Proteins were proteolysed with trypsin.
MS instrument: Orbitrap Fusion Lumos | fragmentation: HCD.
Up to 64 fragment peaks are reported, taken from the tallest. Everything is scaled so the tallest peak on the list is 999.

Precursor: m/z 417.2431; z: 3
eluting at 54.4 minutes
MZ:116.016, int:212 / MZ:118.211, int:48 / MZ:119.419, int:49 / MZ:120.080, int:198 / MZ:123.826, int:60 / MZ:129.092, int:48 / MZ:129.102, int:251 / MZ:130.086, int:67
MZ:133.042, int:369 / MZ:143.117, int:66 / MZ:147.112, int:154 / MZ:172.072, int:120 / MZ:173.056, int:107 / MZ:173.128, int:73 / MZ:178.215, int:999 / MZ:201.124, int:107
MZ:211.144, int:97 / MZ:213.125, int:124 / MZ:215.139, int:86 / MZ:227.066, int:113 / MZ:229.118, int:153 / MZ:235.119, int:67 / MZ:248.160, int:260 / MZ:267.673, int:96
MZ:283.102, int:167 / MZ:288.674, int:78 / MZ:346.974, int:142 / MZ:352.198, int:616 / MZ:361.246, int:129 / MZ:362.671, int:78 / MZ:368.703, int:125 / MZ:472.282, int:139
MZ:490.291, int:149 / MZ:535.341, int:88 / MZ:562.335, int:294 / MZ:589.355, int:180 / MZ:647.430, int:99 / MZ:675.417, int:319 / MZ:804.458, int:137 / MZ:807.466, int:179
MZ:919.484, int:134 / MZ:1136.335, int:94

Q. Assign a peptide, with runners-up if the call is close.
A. LSK[GG]AFVELTK
ID confidence: secure, 99%
Other candidates: none close

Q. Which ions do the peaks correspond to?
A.
  120.080 immonium F
  129.102 y1-H2O
  130.086 y1-NH3
  147.112 y1
  173.128 a2
  201.124 b2
  213.125 b3-H2O++
  248.160 y2
  361.246 y3
  472.282 y4-H2O
  490.291 y4
  589.355 y5
  807.466 y7

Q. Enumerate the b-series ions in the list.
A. b2.

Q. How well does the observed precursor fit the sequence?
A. The error is -0.3 ppm, given a calculated m/z of 417.2432.